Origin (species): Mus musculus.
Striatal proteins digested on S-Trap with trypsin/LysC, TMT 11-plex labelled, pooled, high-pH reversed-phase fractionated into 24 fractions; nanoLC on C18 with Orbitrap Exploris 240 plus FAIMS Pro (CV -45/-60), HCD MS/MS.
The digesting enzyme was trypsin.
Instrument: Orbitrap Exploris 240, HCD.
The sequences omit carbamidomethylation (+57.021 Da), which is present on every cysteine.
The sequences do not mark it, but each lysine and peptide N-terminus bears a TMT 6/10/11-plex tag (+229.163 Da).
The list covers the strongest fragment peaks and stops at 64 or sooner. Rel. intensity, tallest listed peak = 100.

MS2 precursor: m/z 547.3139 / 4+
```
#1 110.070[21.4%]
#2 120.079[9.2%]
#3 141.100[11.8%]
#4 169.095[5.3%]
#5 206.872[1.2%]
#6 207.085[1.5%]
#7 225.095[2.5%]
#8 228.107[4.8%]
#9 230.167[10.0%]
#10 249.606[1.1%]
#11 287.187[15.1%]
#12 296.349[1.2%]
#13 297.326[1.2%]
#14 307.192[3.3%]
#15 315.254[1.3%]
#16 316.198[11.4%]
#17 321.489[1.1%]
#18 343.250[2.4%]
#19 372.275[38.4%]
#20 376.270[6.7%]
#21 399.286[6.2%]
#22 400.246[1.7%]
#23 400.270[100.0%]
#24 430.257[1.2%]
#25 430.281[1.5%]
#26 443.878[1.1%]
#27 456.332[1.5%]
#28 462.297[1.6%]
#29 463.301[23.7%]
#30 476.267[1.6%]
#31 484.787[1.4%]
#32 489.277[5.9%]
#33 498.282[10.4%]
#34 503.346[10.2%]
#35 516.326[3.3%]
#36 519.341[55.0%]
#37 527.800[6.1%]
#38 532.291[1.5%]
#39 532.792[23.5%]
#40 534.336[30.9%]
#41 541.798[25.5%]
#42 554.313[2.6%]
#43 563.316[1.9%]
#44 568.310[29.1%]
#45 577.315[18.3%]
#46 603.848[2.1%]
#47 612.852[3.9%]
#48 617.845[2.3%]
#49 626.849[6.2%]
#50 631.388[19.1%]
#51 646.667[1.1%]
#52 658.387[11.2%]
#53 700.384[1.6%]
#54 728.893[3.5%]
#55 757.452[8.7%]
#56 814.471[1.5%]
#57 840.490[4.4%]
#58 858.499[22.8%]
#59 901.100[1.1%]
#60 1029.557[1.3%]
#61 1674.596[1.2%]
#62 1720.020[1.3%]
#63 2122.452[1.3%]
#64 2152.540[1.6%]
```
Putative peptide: ILSDVTHSAVFGVPASK
ID confidence: firm
Modified residues: only the fixed ones
Mass error: -11.3 ppm
Matched intensity: 55%
Bonds covered: 15 of 16
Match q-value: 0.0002
Organism: Mus musculus
Interpreted peaks:
* 534.336 = y3+
* 568.310 = b9-H2O++
* 541.798 = b8++
* 463.301 = y2+
* 532.792 = b8-H2O++
* 858.499 = b6+
* 110.070 = imm H
* 631.388 = y4+
* 577.315 = b9++
* 141.100 = int PA-CO
* 316.198 = y4++
* 658.387 = b4+
* 498.282 = b7++
* 230.167 = tag ion
* 120.079 = imm F
* 757.452 = b5+
* 376.270 = y1+
* 626.849 = b10++
* 489.277 = b7-H2O++
* 169.095 = int PA
* 840.490 = b6-H2O+
* 728.893 = b12++
* 516.326 = y3-H2O+
* 307.192 = y4-H2O++
* 225.095 = int HS
* 343.250 = b1+
* 617.845 = b10-H2O++
* 700.384 = b11++
* 456.332 = b2+
* 207.085 = int HS-H2O
* 315.254 = a1+